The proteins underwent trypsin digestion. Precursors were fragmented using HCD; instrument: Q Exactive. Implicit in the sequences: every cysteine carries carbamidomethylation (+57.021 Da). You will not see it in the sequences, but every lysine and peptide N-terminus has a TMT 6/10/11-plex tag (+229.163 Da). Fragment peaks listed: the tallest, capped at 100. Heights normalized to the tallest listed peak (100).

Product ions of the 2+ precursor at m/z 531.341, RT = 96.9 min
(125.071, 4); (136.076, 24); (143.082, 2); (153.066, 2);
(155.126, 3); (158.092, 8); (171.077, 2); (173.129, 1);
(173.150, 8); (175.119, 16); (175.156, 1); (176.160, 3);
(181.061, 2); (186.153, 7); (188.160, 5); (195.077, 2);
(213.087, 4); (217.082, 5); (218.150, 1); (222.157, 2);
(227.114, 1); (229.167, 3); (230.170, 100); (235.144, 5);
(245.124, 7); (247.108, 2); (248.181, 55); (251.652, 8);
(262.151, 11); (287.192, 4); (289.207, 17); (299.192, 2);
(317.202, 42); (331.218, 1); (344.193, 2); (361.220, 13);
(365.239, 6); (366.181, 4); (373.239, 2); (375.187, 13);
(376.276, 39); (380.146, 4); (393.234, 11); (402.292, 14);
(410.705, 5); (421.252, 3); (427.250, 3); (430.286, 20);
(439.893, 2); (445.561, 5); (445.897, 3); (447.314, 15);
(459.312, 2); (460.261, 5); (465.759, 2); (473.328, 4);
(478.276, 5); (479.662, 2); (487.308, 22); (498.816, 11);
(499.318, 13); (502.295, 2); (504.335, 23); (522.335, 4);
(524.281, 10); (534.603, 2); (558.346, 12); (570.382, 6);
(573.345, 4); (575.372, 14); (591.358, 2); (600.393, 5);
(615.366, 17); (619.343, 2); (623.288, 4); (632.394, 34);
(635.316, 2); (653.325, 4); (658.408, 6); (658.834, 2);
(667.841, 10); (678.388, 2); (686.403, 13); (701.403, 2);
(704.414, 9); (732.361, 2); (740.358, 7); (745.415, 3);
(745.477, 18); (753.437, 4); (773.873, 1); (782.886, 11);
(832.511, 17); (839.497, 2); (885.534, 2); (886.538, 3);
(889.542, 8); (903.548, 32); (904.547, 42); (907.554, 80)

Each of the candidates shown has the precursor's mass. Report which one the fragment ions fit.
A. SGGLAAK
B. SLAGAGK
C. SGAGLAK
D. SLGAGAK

D, peptide SLGAGAK.

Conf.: 99%
What each peak is: intact tag at 230.170, a1 at 289.207, b1 at 317.202, y6(2+) at 373.239, y1 at 376.276, a2 at 402.292, b2 at 430.286, y2 at 447.314, a3 at 459.312, b3 at 487.308, y3 at 504.335, precursor-18(2+) at 522.335, b4 at 558.346, y4 at 575.372, b5 at 615.366, y5 at 632.394, a6 at 658.408, b6 at 686.403, y6 at 745.477